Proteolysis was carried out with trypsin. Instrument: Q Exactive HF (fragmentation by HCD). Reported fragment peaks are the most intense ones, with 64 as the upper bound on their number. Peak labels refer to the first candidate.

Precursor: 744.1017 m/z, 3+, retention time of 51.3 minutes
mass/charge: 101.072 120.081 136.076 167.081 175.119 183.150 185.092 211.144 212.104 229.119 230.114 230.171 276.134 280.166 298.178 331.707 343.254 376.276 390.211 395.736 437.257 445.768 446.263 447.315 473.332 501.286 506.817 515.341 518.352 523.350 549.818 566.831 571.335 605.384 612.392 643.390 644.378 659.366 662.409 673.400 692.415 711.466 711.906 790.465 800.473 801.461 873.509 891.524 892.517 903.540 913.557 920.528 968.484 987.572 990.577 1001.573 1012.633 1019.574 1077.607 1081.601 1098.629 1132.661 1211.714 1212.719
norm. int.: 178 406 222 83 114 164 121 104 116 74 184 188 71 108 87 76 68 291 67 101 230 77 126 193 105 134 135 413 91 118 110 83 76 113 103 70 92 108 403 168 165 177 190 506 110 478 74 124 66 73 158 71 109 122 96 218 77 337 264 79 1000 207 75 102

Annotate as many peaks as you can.
175.12: y1, 390.21: y3, 673.40: y6, 801.46: y8, 1001.57: y10, 501.29: y10++, 1098.63: y11, 549.82: y11++, 1211.71: y12, 515.34: b3, 662.41: b4, 790.47: b5, 891.52: b6, 1019.57: b7, 1132.66: b8, 1081.60: y11-NH3, 711.91: y14-H2O++, 873.51: b6-H2O, 167.08: internal PS-H2O, 183.15: internal LP-CO, 185.09: internal PS, 211.14: internal LP, 212.10: internal QT-H2O, 230.11: internal QT, 276.13: internal FQ, 280.17: internal LPS-H2O, 298.18: internal LPS, 101.07: Imm-Q, 120.08: Imm-F, 230.17: intact tag, 1212.72: y12 isotope

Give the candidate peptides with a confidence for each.
[+229.1629]-VSVFQTQLPSLGAGLLQSR
Probability: 99%
Lower-ranked matches: none found

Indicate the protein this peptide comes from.
SEC24 homolog B, COPII coat complex component (Sec24b, A0ABK0LR69), residues 824 to 842.

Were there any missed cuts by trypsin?
Zero.

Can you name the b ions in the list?
b3, b4, b5, b6, b7 and b8.

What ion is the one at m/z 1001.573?
m/z 1001.573 = y10; the last 10 residues (SLGAGLLQSR), charge 1+.